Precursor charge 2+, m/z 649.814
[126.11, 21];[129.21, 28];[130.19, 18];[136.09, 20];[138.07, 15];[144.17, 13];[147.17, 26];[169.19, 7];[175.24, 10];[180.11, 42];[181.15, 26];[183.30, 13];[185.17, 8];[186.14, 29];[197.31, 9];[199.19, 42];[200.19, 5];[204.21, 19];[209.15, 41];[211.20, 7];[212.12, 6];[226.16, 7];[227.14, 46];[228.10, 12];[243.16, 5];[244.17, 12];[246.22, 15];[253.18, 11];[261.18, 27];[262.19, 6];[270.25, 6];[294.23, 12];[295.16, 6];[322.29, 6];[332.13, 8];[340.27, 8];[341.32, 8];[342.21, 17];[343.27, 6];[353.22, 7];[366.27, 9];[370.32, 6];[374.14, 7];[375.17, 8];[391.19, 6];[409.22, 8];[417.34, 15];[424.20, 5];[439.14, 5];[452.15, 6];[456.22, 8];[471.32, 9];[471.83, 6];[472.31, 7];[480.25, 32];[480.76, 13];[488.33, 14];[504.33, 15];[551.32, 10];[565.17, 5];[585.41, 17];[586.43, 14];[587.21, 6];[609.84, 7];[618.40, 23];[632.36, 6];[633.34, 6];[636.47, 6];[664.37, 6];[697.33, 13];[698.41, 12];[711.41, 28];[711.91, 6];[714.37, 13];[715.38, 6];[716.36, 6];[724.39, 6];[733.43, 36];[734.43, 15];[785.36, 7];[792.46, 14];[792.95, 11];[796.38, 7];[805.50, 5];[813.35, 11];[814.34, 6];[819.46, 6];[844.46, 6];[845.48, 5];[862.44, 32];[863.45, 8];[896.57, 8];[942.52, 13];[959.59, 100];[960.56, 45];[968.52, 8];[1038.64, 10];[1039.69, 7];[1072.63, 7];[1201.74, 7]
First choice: EPIPEDNSGNVK
Confidence: secure, 99%
Theoretical neutral mass: 1297.6150 Da; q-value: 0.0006; Source protein: Protein disulfide-isomerase (LOC409911, A0A7M7TFL1); Organism: Apis mellifera; Measured neutral mass: 1297.613 Da
Peak labels: {"129.21": "y1-18", "147.17": "y1", "199.19": "a2", "209.15": "b2-18", "227.14": "b2", "246.22": "y2", "322.29": "b3-18", "340.27": "b3", "342.21": "y3-18", "409.22": "a4", "417.34": "y4", "480.25": "y9(2+)", "504.33": "y5", "585.41": "y11(2+)", "618.40": "y6", "733.43": "y7", "734.43": "y7 iso1", "844.46": "y8-18", "862.44": "y8", "863.45": "y8 iso1", "942.52": "y9-17", "959.59": "y9", "960.56": "y9 iso1", "1072.63": "y10"}

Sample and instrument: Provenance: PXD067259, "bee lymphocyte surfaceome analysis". Origin (species): Apis mellifera. The study maps the cell surface proteome (surfaceome) of honey bee hemocytes to catalogue proteins that mediate immune cell interactions. Hemocytes were shaved with trypsin to release surface peptides, which were analysed by shotgun proteomics alongside transcriptomics. Protease used: trypsin. Mass spectrometer: Orbitrap Exploris 240. Fragmentation method: HCD. Expect fragment mass errors of up to 0.5 m/z.